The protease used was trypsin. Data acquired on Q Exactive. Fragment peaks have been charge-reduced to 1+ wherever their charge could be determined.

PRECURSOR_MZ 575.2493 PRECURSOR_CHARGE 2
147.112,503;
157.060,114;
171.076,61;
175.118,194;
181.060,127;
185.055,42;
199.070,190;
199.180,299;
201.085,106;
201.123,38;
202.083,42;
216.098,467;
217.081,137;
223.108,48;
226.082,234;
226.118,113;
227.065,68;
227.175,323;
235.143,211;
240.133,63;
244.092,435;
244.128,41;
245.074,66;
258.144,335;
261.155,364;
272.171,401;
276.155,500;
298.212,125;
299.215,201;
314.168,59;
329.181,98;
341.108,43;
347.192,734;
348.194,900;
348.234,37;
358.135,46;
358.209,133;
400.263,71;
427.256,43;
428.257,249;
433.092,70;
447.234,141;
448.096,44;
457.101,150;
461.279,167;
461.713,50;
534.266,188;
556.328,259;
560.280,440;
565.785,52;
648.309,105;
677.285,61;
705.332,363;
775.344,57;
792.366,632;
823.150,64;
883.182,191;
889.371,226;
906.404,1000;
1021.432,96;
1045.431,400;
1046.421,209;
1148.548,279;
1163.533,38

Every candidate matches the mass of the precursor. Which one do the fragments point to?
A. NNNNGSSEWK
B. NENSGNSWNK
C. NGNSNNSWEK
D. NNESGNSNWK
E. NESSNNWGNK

NENSGNSWNK, choice B. Count of matched b and y ions: 1 for A, 10 for B, 2 for C, 7 for D and 4 for E.

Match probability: 0.99
Identified fragments: 147.112: y1, 261.155: y2, 447.234: y3, 534.266: y4, 648.309: y5, 705.332: y6, 792.366: y7, 906.404: y8, 244.092: b2, 358.135: b3, 244.128: y2-17, 889.371: y8-17, 226.082: b2-18, 227.065: b2-17, 341.108: b3-17, 216.098: a2